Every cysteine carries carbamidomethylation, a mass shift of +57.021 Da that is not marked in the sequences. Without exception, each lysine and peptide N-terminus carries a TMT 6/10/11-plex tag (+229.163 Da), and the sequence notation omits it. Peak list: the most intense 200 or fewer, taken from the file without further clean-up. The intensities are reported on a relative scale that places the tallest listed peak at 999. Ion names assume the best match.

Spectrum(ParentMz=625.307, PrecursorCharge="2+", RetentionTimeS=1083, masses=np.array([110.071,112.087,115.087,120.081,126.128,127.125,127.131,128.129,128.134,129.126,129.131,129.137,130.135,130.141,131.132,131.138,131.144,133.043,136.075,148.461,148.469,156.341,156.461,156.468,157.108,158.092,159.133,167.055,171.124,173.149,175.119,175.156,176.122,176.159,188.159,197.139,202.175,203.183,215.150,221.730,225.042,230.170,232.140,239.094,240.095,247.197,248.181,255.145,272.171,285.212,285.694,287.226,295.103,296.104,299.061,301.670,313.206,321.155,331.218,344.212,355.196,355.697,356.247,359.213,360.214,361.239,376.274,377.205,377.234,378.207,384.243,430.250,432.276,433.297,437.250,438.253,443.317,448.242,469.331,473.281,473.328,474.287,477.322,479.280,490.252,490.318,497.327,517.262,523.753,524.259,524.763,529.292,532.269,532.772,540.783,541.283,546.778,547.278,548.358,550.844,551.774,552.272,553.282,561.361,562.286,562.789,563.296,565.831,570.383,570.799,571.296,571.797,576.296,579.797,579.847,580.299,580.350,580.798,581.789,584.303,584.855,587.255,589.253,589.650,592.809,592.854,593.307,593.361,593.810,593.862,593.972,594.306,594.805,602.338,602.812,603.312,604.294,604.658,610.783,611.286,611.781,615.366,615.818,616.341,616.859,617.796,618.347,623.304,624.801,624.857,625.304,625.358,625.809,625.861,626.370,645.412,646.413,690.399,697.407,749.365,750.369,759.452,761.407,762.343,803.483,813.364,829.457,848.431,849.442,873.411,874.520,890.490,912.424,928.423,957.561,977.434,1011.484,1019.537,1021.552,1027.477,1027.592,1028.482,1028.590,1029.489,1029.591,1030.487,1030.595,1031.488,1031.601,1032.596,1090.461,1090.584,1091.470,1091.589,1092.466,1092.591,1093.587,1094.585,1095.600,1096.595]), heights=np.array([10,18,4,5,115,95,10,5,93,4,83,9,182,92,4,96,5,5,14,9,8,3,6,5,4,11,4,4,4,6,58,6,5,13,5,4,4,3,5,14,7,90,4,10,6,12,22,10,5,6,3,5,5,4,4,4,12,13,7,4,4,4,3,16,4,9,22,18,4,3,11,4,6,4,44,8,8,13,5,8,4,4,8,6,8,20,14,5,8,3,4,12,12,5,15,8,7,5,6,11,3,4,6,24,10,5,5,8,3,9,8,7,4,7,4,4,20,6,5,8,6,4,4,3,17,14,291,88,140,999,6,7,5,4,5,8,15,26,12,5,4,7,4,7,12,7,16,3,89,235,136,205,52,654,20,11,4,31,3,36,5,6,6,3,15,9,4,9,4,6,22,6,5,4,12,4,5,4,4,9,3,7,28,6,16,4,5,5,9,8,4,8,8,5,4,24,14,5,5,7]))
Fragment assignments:
175.12: y1 +R
437.25: y3 +VY
552.27: y4 +D
873.41: y7 +GYT
377.21: b1 +M[+15.9949]
813.36: b5
912.42: b6 +V
157.11: y1-H2O
158.09: y1-NH3
321.16: y2-NH3
749.37: b5-CH4SO
848.43: b6-CH4SO
593.31: prec-CH4SO^2
625.30: prec^2
112.09: imm. R-NH3
136.08: imm. Y
230.17: cleaved tag
126.13: reporter ion
127.13: reporter ion
127.13: reporter ion
128.13: reporter ion
128.13: reporter ion
129.13: reporter ion
129.13: reporter ion
129.14: reporter ion
130.14: reporter ion
130.14: reporter ion
131.13: reporter ion
131.14: reporter ion
131.14: reporter ion
176.12: y1 M+1
378.21: b1 M+1
438.25: y3 M+1
593.81: prec-CH4SO^2 M+1
625.81: prec^2 M+1
750.37: b5-CH4SO M+1
849.44: b6-CH4SO M+1
Best match: M[+15.9949]GYTDVYR
Reliability: high, 90%
Modified residues: oxidation on M1; Calculated mass: 1248.6012 Da; Bonds covered: 5 of 7; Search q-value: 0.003; Observed mass: 1248.599 Da
Looks chimeric with: EMNPATK, 2+, precursor 624.86. Ions: y1 376.27, y2 477.32, b2 490.25, y3 548.36, b3 604.29, y4 645.41, y5 759.45

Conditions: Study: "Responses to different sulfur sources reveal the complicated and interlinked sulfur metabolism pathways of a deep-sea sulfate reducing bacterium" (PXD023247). organism=Oceanidesulfovibrio marinus. Experimental condition: run type: fraction series; strain: CS1; material: cells. The enzyme used for digestion was trypsin. Setup: Q Exactive Plus, HCD.